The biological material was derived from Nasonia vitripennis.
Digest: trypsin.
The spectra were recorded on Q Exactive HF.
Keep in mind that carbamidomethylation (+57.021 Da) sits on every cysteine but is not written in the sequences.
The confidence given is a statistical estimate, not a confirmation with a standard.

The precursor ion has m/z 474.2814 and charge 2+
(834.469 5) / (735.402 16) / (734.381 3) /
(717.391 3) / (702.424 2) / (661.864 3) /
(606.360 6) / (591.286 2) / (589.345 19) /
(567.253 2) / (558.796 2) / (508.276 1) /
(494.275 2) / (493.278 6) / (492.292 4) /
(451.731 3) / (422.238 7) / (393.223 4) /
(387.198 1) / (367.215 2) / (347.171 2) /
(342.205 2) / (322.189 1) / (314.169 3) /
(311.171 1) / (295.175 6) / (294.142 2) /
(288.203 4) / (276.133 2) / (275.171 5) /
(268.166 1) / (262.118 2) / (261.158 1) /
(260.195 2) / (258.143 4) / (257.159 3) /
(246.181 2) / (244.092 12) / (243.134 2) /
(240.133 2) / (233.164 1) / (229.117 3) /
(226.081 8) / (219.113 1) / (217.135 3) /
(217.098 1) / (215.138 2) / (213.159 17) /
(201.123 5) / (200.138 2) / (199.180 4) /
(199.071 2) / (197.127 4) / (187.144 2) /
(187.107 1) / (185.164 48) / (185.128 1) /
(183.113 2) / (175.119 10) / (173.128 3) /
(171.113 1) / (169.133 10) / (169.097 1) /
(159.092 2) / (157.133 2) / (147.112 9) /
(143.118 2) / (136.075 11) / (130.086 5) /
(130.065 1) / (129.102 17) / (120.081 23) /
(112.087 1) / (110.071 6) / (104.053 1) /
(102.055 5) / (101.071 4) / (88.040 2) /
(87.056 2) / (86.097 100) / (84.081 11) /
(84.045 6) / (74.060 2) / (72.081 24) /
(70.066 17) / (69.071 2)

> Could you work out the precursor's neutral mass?
Neutral mass: 946.548 Da; formula: (m/z − 1.00728) × 2.

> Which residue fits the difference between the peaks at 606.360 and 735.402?
Subtraction gives 129.042, which matches the residue mass of glutamate (E) (129.043).

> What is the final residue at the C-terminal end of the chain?
Lysine [K].

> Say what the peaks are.
m/z 147.112: y1
m/z 275.171: y2
m/z 422.238: y3
m/z 493.278: y4
m/z 606.360: y5
m/z 735.402: y6
m/z 834.469: y7
m/z 213.159: b2
m/z 342.205: b3
m/z 129.102: y1-H2O
m/z 130.086: y1-NH3
m/z 257.159: y2-H2O
m/z 258.143: y2-NH3
m/z 717.391: y6-H2O
m/z 185.164: a2
m/z 157.133: int. LA-CO
m/z 185.128: int. LA
m/z 201.123: int. VE-CO
m/z 215.138: int. EL-CO
m/z 219.113: int. AF
m/z 229.117: int. VE
m/z 243.134: int. EL
m/z 276.133: int. FQ
m/z 314.169: int. ELA
m/z 347.171: int. AFQ
m/z 72.081: imm. V
m/z 84.045: imm. E-H2O
m/z 84.081: imm. K-NH3
m/z 86.097: imm. L/I
m/z 101.071: imm. Q
m/z 102.055: imm. E
m/z 120.081: imm. F

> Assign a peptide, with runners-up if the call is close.
IVELAFQK (99%)